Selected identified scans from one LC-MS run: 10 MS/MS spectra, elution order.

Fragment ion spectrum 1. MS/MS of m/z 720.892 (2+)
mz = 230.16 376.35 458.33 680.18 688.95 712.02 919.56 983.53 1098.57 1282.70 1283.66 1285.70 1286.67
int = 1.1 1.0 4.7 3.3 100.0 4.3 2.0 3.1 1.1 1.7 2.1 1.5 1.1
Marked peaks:
| m/z | ion |
|---|---|
| 376.35 | y1 |
| 458.33 | b2 |
| 712.02 | p-H2O(2+) |
| 983.53 | y7 |
| 1098.57 | y8 |
Ranked matches:
  (+229.16)-LDTGNSM(+15.99)TK(+229.16) | good, 90%
Explained intensity: 11%; Bond coverage: 3 of 8

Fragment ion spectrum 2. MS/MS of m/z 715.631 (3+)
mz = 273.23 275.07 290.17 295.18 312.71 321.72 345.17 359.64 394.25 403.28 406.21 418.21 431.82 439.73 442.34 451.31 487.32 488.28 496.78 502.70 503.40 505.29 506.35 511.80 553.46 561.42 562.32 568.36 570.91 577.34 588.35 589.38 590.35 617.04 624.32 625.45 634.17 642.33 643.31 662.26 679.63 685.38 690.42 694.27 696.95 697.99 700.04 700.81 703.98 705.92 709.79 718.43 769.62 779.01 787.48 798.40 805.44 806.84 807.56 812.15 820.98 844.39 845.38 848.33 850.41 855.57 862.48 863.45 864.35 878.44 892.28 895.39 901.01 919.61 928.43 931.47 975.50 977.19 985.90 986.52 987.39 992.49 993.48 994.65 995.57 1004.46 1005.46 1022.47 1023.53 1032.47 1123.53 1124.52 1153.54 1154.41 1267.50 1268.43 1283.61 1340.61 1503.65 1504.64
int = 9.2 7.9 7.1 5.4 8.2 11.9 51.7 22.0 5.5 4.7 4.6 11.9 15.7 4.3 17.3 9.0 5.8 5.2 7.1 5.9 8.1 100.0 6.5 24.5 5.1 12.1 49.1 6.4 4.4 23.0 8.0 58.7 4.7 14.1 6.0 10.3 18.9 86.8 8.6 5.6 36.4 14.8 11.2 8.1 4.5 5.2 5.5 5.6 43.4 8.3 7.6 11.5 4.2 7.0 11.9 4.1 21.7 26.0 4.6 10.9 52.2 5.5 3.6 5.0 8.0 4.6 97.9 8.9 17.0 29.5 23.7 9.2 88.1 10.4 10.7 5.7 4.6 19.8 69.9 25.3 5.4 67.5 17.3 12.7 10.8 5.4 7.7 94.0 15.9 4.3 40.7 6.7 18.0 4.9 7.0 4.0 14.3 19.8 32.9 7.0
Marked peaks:
| m/z | ion |
|---|---|
| 273.23 | y2-NH3 |
| 290.17 | y2 |
| 321.72 | y5(2+) |
| 345.17 | b1 |
| 403.28 | y6(2+) |
| 418.21 | y3 |
| 431.82 | y7(2+) |
| 442.34 | b2 |
| 487.32 | y4-H2O |
| 505.29 | y4 |
| 506.35 | y4 M+1 |
| 511.80 | y8(2+) |
| 553.46 | b7-H2O(2+) |
| 561.42 | a3 |
| 562.32 | b7(2+) |
| 577.34 | y9(2+) |
| 589.38 | b3 |
| 590.35 | b3 M+1 |
| 624.32 | y5-H2O |
| 634.17 | y10(2+) |
| 642.33 | y5 |
| 643.31 | y5 M+1 |
| 690.42 | a4 |
| 718.43 | b4 |
| 779.01 | y12(2+) |
| 787.48 | y6-H2O |
| 805.44 | y6 |
| 820.98 | b11(2+) |
| 850.41 | a5 |
| 862.48 | y7 |
| 863.45 | y7 M+1 |
| 864.35 | b12(2+) |
| 878.44 | b5 |
| 901.01 | y14(2+) |
| 919.61 | b13-H2O(2+) |
| 928.43 | b13(2+) |
| 975.50 | b6-NH3 |
| 985.90 | b14(2+) |
| 992.49 | b6 |
| 993.48 | b6 M+1 |
| 1004.46 | y8-H2O |
| 1005.46 | y8-NH3 |
| 1022.47 | y8 |
| 1023.53 | y8 M+1 |
| 1123.53 | b7 |
| 1124.52 | b7 M+1 |
| 1153.54 | y9 |
| 1154.41 | y9 M+1 |
| 1267.50 | y10 |
| 1268.43 | y10 M+1 |
| 1283.61 | b8 |
| 1340.61 | b9 |
| 1503.65 | b10 |
| 1504.64 | b10 M+1 |
Ranked matches:
  (+229.16)-DPFEC(+57.02)NMC(+57.02)GYHSQDR | firm, 99%
Explained intensity: 74%; Bond coverage: 14 of 14

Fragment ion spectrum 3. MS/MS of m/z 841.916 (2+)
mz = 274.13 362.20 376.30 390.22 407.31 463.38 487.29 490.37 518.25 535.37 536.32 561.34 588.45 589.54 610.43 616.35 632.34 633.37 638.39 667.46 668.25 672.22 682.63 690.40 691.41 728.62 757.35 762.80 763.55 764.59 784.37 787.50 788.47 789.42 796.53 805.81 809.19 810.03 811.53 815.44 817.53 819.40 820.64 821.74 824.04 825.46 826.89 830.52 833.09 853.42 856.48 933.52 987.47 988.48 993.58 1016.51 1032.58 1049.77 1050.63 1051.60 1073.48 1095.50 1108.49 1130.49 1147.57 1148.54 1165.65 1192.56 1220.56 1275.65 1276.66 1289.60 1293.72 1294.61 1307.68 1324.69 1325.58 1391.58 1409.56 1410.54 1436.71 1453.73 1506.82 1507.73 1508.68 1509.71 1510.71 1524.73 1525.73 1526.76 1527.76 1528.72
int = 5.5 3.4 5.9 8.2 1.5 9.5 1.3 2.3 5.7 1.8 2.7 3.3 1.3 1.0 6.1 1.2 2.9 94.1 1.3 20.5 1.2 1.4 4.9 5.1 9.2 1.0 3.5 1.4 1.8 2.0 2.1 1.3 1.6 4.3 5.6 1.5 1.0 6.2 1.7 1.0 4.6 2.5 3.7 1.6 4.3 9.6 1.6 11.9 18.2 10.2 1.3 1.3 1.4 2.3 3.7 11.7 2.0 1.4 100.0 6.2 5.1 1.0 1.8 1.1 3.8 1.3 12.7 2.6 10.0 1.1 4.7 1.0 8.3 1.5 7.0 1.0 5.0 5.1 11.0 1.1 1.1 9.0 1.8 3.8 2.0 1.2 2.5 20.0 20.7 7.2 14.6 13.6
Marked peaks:
| m/z | ion |
|---|---|
| 362.20 | a1 |
| 376.30 | y1 |
| 390.22 | b1 |
| 463.38 | y2 |
| 490.37 | a2 |
| 518.25 | b2 |
| 610.43 | y3 |
| 633.37 | b3 |
| 667.46 | y4 |
| 690.40 | b4 |
| 825.46 | a5 |
| 830.52 | y5 |
| 833.09 | p-H2O(2+) |
| 853.42 | b5 |
| 988.48 | a6 |
| 993.58 | y6 |
| 1016.51 | b6 |
| 1032.58 | y7-H2O |
| 1050.63 | y7 |
| 1051.60 | y7 M+1 |
| 1073.48 | b7 |
| 1147.57 | y8-H2O |
| 1148.54 | y8-H2O M+1 |
| 1165.65 | y8 |
| 1192.56 | a8 |
| 1220.56 | b8 |
| 1276.66 | y9-NH3 |
| 1293.72 | y9 |
| 1294.61 | y9 M+1 |
| 1307.68 | b9 |
Ranked matches:
  (+229.16)-C(+57.02)QDGYYGFSK(+229.16) | firm, 99%
Explained intensity: 63%; Bond coverage: 9 of 9

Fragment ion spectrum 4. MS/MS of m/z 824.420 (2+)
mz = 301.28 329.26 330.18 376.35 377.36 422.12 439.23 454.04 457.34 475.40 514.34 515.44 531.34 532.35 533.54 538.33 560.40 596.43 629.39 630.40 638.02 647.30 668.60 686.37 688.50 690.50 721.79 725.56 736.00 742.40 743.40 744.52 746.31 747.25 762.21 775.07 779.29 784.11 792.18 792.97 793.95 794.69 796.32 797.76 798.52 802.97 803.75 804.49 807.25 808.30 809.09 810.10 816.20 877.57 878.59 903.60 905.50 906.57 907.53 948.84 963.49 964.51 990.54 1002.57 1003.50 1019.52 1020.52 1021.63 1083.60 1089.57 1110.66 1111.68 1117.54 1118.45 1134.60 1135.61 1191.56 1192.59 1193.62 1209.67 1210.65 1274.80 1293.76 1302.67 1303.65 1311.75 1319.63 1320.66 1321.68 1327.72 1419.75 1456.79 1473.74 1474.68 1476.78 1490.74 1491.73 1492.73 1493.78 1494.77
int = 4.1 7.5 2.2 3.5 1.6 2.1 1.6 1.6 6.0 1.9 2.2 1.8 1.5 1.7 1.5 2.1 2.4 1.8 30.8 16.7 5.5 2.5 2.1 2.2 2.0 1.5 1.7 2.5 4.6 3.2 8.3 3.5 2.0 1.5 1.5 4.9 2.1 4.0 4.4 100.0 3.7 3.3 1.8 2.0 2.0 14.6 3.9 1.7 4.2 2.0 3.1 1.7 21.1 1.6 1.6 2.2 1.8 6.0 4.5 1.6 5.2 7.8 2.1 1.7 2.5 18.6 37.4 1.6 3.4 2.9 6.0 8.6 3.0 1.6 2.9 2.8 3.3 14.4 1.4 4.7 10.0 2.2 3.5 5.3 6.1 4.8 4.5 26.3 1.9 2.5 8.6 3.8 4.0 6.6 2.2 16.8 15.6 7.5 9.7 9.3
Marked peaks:
| m/z | ion |
|---|---|
| 301.28 | a1 |
| 329.26 | b1 |
| 457.34 | b2 |
| 514.34 | b3 |
| 538.33 | y4 |
| 629.39 | b4 |
| 630.40 | b4 M+1 |
| 742.40 | y6 |
| 743.40 | b5 |
| 744.52 | b5 M+1 |
| 816.20 | p-NH3(2+) |
| 906.57 | b6 |
| 907.53 | b6 M+1 |
| 963.49 | b7 |
| 1019.52 | y8 |
| 1110.66 | b8 |
| 1117.54 | y9-NH3 |
| 1118.45 | y9-NH3 M+1 |
| 1134.60 | y9 |
| 1192.59 | b9-NH3 |
| 1193.62 | b9-NH3 M+1 |
| 1209.67 | b9 |
| 1293.76 | b10-NH3 |
| 1302.67 | y11-NH3 |
| 1319.63 | y11 |
| 1456.79 | b11-NH3 |
| 1473.74 | b11 |
Ranked matches:
  (+229.16)-VQGDNYGFVTYR | firm, 99%
Explained intensity: 31%; Bond coverage: 10 of 11

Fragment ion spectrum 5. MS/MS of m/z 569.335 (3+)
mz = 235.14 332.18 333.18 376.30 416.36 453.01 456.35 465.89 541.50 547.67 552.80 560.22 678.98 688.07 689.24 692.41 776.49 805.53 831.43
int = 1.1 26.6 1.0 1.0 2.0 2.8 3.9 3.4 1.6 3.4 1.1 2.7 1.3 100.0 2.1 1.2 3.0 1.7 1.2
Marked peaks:
| m/z | ion |
|---|---|
| 235.14 | y2 |
| 332.18 | y3 |
| 416.36 | b6(2+) |
| 465.89 | b7(2+) |
| 688.07 | b9(2+) |
| 776.49 | y5 |
Ranked matches:
  (+229.16)-LAVNFGVSK(+229.16)PSE | good, 90%
Explained intensity: 85%; Bond coverage: 4 of 11

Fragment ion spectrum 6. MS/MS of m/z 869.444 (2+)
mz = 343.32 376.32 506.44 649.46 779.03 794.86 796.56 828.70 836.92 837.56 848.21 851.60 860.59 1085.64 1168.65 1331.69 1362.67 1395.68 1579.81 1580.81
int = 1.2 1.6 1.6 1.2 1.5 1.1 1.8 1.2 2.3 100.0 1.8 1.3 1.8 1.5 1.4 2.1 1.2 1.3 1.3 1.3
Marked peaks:
| m/z | ion |
|---|---|
| 343.32 | b1 |
| 376.32 | y1 |
| 649.46 | y3 |
| 1362.67 | b8 |
Ranked matches:
  (+229.16)-LYM(+15.99)C(+57.02)EFC(+57.02)LK(+229.16) | good, 90%
Explained intensity: 4%; Bond coverage: 3 of 8

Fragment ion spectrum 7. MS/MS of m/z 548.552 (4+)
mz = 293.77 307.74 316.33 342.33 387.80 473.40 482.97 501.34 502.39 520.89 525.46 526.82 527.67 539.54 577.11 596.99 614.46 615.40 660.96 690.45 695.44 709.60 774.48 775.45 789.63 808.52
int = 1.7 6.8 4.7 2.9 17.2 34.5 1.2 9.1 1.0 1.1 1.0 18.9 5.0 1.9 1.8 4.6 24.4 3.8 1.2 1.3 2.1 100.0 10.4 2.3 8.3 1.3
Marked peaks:
| m/z | ion |
|---|---|
| 307.74 | b4(2+) |
| 387.80 | b5(2+) |
| 473.40 | a3 |
| 501.34 | b3 |
| 502.39 | b3 M+1 |
| 526.82 | y13(3+) |
| 596.99 | y10(2+) |
| 614.46 | b4 or b9(2+) |
| 709.60 | y12(2+) |
| 774.48 | b5 |
| 775.45 | b5 M+1 |
| 789.63 | y13(2+) |
Ranked matches:
  (+229.16)-LTGIC(+57.02)PQDITSTLHHLR | good, 90%
Explained intensity: 88%; Bond coverage: 4 of 16

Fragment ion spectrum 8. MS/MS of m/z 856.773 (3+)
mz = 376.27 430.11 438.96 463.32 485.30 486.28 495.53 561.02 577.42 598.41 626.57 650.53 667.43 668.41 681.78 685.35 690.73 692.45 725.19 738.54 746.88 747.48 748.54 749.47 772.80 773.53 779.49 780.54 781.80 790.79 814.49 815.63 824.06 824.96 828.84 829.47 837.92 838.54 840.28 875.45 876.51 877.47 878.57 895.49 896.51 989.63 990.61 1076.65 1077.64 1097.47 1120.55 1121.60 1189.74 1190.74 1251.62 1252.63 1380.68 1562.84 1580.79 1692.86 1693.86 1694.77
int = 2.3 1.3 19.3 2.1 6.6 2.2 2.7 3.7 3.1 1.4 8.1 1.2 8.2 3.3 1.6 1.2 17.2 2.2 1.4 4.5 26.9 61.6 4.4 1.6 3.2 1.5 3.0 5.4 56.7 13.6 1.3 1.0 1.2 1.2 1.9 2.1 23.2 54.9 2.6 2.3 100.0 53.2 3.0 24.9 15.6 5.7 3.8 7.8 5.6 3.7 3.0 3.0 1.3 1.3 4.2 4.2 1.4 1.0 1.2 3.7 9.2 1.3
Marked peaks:
| m/z | ion |
|---|---|
| 376.27 | y1 |
| 438.96 | y6(2+) |
| 463.32 | y2 |
| 495.53 | y7(2+) |
| 577.42 | y3 |
| 626.57 | b9(2+) |
| 690.73 | b10(2+) |
| 692.45 | y4 |
| 746.88 | b11(2+) |
| 779.49 | y5 |
| 781.80 | b12-H2O(2+) |
| 790.79 | b12(2+) |
| 837.92 | y13(2+) or b13-H2O(2+) |
| 876.51 | y6 |
| 877.47 | y6 M+1 |
| 895.49 | b6 |
| 896.51 | b6 M+1 |
| 989.63 | y7 |
| 990.61 | y7 M+1 |
| 1076.65 | y8 |
| 1077.64 | y8 M+1 |
| 1120.55 | b8 |
| 1189.74 | y9 |
| 1251.62 | b9 |
| 1252.63 | b9 M+1 |
| 1692.86 | b13 |
Ranked matches:
  (+229.16)-NTSTDFPQMQLSLPSDNSK(+229.16) | firm, 99%
Explained intensity: 67%; Bond coverage: 12 of 18

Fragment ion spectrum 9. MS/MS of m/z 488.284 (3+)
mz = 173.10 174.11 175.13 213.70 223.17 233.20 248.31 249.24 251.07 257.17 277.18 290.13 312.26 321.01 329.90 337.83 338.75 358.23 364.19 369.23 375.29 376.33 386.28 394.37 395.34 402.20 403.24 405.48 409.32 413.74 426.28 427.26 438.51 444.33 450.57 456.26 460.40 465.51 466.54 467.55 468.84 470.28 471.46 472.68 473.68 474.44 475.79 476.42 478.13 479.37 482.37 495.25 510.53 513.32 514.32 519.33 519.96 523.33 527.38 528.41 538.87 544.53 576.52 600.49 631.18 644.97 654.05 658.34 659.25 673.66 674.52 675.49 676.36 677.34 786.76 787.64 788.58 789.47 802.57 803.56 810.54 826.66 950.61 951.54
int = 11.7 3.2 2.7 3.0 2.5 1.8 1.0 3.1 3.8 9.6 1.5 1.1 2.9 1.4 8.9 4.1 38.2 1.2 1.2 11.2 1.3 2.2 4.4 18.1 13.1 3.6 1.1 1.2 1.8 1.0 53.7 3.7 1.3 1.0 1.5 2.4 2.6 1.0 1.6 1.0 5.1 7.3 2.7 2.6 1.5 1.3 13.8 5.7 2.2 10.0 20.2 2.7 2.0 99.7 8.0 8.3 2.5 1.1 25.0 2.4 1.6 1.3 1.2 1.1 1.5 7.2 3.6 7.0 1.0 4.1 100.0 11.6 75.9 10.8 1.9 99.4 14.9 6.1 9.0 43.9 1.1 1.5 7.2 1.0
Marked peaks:
| m/z | ion |
|---|---|
| 213.70 | y4(2+) |
| 257.17 | y5(2+) |
| 312.26 | y2 |
| 329.90 | y6-H2O(2+) |
| 338.75 | y6(2+) |
| 369.23 | y3 |
| 394.37 | b5(2+) |
| 426.28 | y4 |
| 427.26 | y4 M+1 |
| 456.26 | b2 |
| 468.84 | y8(2+) |
| 475.79 | b6(2+) |
| 482.37 | p-H2O(3+) |
| 513.32 | y5 |
| 514.32 | y5 M+1 |
| 519.33 | b7(2+) |
| 527.38 | b3 |
| 528.41 | b3 M+1 |
| 644.97 | b10(2+) |
| 658.34 | y6-H2O |
| 659.25 | y6-H2O M+1 |
| 674.52 | b4 |
| 675.49 | b4 M+1 |
| 676.36 | y6 |
| 677.34 | y6 M+1 |
| 787.64 | b5 |
| 788.58 | b5 M+1 |
| 950.61 | b6 |
| 951.54 | b6 M+1 |
Ranked matches:
  (+229.16)-LLAFLYSGGHR | firm, 99%
Explained intensity: 77%; Bond coverage: 9 of 10

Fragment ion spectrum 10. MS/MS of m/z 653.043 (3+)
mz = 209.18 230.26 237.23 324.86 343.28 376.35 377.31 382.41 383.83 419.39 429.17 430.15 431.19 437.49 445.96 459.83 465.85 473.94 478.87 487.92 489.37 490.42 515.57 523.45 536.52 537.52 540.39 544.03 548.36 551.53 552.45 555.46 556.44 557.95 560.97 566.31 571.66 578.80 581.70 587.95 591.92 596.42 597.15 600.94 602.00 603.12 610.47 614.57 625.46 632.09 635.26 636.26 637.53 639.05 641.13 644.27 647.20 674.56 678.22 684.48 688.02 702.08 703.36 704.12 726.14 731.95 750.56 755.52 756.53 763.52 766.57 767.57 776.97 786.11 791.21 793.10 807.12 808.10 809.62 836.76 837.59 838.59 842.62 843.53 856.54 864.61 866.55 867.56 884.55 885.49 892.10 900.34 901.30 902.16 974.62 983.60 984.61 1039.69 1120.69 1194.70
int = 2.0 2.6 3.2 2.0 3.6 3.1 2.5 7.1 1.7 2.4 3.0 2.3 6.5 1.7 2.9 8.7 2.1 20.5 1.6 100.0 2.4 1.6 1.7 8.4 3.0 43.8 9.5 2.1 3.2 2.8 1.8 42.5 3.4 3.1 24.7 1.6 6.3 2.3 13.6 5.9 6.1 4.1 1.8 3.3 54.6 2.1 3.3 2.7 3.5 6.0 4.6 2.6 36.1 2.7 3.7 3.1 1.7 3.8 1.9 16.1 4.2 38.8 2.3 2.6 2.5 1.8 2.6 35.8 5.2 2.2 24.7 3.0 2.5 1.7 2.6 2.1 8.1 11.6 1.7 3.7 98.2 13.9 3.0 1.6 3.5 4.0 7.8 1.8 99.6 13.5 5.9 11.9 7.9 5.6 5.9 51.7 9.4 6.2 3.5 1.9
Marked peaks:
| m/z | ion |
|---|---|
| 487.92 | b6(2+) |
| 537.52 | b7(2+) |
| 540.39 | b2 |
| 555.46 | y5 |
| 556.44 | y5 M+1 |
| 560.97 | y10(2+) |
| 596.42 | y11(2+) |
| 602.00 | b8(2+) |
| 625.46 | a3 |
| 637.53 | b9(2+) |
| 684.48 | y6 |
| 702.08 | b10(2+) |
| 750.56 | b11(2+) |
| 755.52 | y7 |
| 756.53 | y7 M+1 |
| 766.57 | b4 |
| 767.57 | b4 M+1 |
| 791.21 | y14(2+) |
| 807.12 | b12(2+) |
| 837.59 | b5 |
| 838.59 | b5 M+1 |
| 856.54 | b13(2+) |
| 866.55 | y8-H2O |
| 867.56 | y8-H2O M+1 |
| 884.55 | y8 |
| 885.49 | y8 M+1 |
| 892.10 | b14(2+) |
| 974.62 | b6 |
| 983.60 | y9 |
| 984.61 | y9 M+1 |
| 1120.69 | y10 |
Ranked matches:
  (+229.16)-FYLLAHVEAEPLVAR | firm, 99%
Explained intensity: 74%; Bond coverage: 13 of 14

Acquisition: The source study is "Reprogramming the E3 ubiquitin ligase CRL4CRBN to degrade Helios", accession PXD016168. The biological material was derived from Homo sapiens. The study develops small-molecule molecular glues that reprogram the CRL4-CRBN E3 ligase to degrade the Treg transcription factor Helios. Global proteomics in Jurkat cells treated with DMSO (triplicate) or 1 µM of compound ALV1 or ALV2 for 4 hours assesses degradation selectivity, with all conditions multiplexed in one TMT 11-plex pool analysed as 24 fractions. Sample conditions: run type: fraction series; strain: Jurkat; material: cells; health: T-cell acute lymphoblastic leukemia cell line; time: 4 hours; tmt channels: vehicle (DMSO) x3, ALV1 1 µM, ALV2 1 µM; fraction: 24. Enzyme: trypsin. Spectra were recorded on Orbitrap Fusion Lumos using CID fragmentation. Fragment m/z values are accurate only to about 0.5.